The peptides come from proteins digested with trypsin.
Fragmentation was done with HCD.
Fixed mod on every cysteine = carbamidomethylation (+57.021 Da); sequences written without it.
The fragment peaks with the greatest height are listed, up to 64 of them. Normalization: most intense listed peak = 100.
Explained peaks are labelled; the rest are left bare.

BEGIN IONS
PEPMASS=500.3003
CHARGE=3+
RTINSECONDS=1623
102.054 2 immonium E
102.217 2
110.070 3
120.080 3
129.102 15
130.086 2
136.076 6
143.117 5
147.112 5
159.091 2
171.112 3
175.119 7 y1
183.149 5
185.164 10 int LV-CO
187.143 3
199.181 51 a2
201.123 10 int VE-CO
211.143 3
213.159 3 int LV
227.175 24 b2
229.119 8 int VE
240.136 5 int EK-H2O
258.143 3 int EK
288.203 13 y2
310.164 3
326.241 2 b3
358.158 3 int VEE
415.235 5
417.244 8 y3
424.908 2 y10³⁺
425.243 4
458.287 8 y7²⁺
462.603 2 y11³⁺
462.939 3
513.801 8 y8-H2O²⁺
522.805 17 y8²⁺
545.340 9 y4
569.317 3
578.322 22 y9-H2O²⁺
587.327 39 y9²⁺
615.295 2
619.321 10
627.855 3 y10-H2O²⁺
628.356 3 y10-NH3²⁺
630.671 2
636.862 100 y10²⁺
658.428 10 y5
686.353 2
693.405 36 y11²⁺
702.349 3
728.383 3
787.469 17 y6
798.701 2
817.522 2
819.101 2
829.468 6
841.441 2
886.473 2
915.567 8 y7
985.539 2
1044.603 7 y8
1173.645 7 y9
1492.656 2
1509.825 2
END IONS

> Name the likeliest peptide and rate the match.
LLVEEKELKEIR [0.99]